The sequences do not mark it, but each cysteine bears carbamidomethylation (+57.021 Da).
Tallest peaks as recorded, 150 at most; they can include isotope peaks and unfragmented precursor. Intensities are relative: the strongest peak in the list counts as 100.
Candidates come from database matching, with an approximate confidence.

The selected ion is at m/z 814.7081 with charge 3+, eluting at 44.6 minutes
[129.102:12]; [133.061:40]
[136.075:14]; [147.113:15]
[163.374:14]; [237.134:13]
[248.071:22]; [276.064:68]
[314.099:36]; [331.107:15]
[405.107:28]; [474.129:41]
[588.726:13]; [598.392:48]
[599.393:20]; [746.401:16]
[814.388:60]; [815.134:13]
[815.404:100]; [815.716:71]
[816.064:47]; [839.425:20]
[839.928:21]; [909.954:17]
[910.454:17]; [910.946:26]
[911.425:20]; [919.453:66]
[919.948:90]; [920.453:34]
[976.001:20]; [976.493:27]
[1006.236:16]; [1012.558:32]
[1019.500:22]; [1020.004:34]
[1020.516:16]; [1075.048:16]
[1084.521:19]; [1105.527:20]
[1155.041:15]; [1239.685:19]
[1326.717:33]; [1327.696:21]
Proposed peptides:
- DCESICSTYSNLYNHPQLIK (confidence 0.99)
Modified residues: only the fixed ones; Mass error: +1.4 ppm; Share of listed intensity explained: 53%; Backbone bonds with an ion: 10 of 19; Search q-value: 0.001; Protein's organism: Homo sapiens; Measured neutral mass: 2441.102 Da; Order taken from the database: D1-C2, S7-Y9, N11-L12, Y13-H15, P16-I19
Peak annotations:
y1-H2O: 129.102
immonium Y: 136.075
y1: 147.113
a2: 248.071
b2: 276.064
b3: 405.107
b4-H2O: 474.129
y5: 598.392
y5 M+1: 599.393
y14^2: 839.425
y14^2 M+1: 839.928
y15-NH3^2: 910.946
y15^2: 919.453
y15^2 M+1: 919.948
y15^2 M+2: 920.453
y16^2: 976.001
y8: 1012.558
y17^2: 1019.500
y17^2 M+1: 1020.004
y19-H2O^2: 1155.041
y10: 1239.685
y11: 1326.717

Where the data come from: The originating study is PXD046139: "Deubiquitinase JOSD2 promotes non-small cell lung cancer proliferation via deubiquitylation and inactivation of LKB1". Material from Homo sapiens was analysed. Sample details: material: cell lysate affinity pull-down. The digestion used trypsin. Spectra from Q Exactive Plus, fragmentation method HCD.